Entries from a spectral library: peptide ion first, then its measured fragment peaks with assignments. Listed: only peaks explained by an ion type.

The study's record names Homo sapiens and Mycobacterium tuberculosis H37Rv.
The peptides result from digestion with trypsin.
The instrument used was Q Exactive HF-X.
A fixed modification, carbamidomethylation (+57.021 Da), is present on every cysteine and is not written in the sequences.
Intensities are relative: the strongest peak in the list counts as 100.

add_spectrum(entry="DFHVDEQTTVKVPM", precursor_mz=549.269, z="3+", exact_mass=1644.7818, ms2=[(101.071,12,"imm. Q"),(102.055,8,"imm. E"),(104.053,4,"imm. M"),(110.071,26,"imm. H"),(120.081,8,"imm. F"),(150.058,4,"y1"),(209.139,5,"int. HV-CO"),(228.170,17,"int. VK"),(235.107,14,"a2"),(237.134,6,"int. HV"),(247.111,100,"y2"),(285.135,4,"int. FH"),(327.238,11,"int. VKV"),(329.217,7,"int. TVK"),(346.178,11,"y3"),(352.161,8,"int. HVD"),(372.155,4,"b6^2"),(382.150,10,"b3-H2O"),(400.160,45,"b3"),(428.285,33,"int. TVKV"),(430.264,5,"int. TTVK"),(474.274,9,"y4"),(478.194,3,"b8-NH3^2"),(481.204,5,"int. HVDE"),(499.228,19,"b4"),(528.222,4,"b9-H2O^2"),(573.341,9,"y5"),(614.256,28,"b5"),(674.388,4,"y6"),(700.347,3,"b12^2"),(715.304,5,"a6"),(725.291,3,"b6-H2O"),(743.298,25,"b6"),(871.353,12,"b7"),(954.393,5,"b8-H2O"),(1055.438,5,"b9-H2O"),(1154.511,5,"b10-H2O"),(1172.520,3,"b10")])
ID confidence: high

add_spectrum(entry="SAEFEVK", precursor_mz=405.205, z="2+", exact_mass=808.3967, ms2=[(102.055,13,"imm. E"),(120.081,9,"imm. F"),(129.102,18,"y1-H2O"),(130.086,11,"y1-NH3"),(131.081,100,"a2"),(141.066,4,"b2-H2O"),(147.113,22,"y1"),(159.076,39,"b2"),(173.092,5,"int. AE-CO"),(201.087,4,"int. AE"),(201.123,3,"int. EV-CO"),(228.171,4,"y2-H2O"),(229.118,3,"int. EV"),(246.181,36,"y2"),(249.123,7,"int. EF-CO"),(259.107,10,"int. EF-H2O"),(270.108,2,"b3-H2O"),(277.118,16,"int. EF"),(288.120,4,"b3"),(348.155,2,"int. AEF"),(357.213,10,"y3-H2O"),(375.223,5,"y3"),(376.185,2,"int. FEV"),(477.196,2,"int. AEFE"),(522.292,22,"y4"),(633.324,14,"y5-H2O"),(651.334,39,"y5"),(722.372,12,"y6")])
ID confidence: high